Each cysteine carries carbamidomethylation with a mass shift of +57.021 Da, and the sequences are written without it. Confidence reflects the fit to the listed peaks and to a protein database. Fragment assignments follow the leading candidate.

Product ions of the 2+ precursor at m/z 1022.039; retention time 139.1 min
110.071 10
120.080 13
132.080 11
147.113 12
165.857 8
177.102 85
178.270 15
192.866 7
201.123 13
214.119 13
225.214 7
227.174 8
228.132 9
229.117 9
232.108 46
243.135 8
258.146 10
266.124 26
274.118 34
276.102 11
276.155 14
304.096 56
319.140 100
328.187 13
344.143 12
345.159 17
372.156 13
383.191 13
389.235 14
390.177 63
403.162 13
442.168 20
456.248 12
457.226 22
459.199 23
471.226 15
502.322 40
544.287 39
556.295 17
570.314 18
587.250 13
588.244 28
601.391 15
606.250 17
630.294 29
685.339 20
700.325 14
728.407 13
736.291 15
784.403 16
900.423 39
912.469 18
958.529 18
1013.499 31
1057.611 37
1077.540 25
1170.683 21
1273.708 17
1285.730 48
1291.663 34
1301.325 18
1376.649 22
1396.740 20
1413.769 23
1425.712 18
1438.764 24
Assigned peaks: 147.11 y1 | 258.15 y2-H2O | 276.10 a3 | 276.16 y2 | 304.10 b3 | 328.19 int DIV | 344.14 int VED | 345.16 int MVN | 389.24 y3 | 403.16 b4 | 456.25 int QDIV | 457.23 int DIVE | 502.32 y4 | 601.39 y5 | 630.29 b6 | 958.53 y8 | 1057.61 y9 | 1170.68 y10 | 1285.73 y11 | 1396.74 y12-NH3 | 1413.77 y12
Best match: DGMVNLQDIVEDIVIIEK
Conf.: firm
Molecular formula: C89H151N21O31S | Protein: DNA-binding protein (ylbN, W8TZV9) | Protein positions: 109-126 | Observed mass: 2042.063 Da

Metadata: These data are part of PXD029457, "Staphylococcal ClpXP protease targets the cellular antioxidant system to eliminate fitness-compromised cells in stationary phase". The sample was taken from Staphylococcus aureus. enzyme=trypsin. Recorded on Orbitrap Fusion Lumos.